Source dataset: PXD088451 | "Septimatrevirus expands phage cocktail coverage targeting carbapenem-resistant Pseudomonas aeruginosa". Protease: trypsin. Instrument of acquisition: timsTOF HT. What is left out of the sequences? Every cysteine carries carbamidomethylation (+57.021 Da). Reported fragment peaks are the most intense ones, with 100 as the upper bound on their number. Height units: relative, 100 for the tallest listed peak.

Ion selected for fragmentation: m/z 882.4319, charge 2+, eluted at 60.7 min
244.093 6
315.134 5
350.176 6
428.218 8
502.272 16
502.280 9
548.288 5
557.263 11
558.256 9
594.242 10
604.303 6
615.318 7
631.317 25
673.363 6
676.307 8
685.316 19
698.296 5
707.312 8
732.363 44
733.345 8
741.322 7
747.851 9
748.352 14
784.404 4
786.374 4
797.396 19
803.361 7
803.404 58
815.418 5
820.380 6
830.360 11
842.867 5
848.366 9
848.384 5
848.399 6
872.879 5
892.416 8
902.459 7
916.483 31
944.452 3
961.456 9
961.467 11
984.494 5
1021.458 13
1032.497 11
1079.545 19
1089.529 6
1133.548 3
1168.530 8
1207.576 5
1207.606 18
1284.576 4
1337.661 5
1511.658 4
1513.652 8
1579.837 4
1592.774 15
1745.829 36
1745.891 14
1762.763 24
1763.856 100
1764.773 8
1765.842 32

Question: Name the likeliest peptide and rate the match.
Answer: DQALEQYLATEQAQR
Confidence: 99%

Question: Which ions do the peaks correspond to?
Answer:
  502.27 y4
  631.32 y5
  732.36 y6
  803.40 y7
  916.48 y8
  1079.55 y9
  1207.61 y10
  604.30 y10 2+
  244.09 b2
  315.13 b3
  428.22 b4
  557.26 b5
  685.32 b6
  848.38 b7
  961.47 b8
  1032.50 b9
  1133.55 b10
  786.37 y7-NH3
  830.36 b7-H2O
  944.45 b8-NH3
  820.38 a7
  1763.86 prec